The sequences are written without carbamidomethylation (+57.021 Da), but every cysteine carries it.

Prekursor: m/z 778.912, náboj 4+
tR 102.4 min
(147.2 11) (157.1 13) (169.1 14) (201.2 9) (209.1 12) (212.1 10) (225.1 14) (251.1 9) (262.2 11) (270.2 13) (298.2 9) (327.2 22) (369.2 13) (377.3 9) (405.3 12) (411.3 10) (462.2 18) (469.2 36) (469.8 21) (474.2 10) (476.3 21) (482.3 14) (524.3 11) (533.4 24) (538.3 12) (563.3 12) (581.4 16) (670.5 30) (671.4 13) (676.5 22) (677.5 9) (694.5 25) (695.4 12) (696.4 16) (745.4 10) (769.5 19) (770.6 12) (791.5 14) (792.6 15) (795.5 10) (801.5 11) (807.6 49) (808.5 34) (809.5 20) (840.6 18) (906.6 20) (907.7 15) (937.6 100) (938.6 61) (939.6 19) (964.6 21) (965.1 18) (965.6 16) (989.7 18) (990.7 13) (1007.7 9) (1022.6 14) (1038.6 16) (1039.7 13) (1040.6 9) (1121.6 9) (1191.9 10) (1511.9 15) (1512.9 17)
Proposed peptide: [+43.0058]-LLSHSLLVTLACHLPNDFTPAVHASLDK
Match probability: 0.90
Modified residues: carbamylation on the N-terminus; Molecular formula: C139H222N38O41S; Share of listed intensity explained: 63%; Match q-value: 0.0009
Marked peaks:
* 937.6 = y9+
* 938.6 = y9+ M+1
* 807.6 = b7+
* 469.2 = y9++
* 670.5 = y6+
* 694.5 = b6+
* 533.4 = y5+
* 676.5 = b6-H2O+ or b12++
* 476.3 = b4-H2O+
* 964.6 = b17++
* 906.6 = b8+
* 769.5 = y7+
* 989.7 = b9-H2O+ or b27+++
* 840.6 = y8+
* 462.2 = y4+
* 1512.9 = y14+ M+1
* 1038.6 = y10+
* 581.4 = b5+
* 792.6 = b14-H2O++
* 907.7 = b8+ M+1
* 1511.9 = y14+
* 1039.7 = y10+ M+1
* 157.1 = b1+
* 671.4 = y6+ M+1
* 270.2 = b2+
* 695.4 = b6+ M+1
* 563.3 = b5-H2O+
* 770.6 = y7+ M+1
* 147.2 = y1+
* 262.2 = y2+
* 801.5 = b14++
* 1191.9 = b11+
* 1007.7 = b9+

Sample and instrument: Cleavage enzyme: trypsin. Fragmented using HCD. Low-resolution MS/MS; allow 0.5 m/z on fragment masses.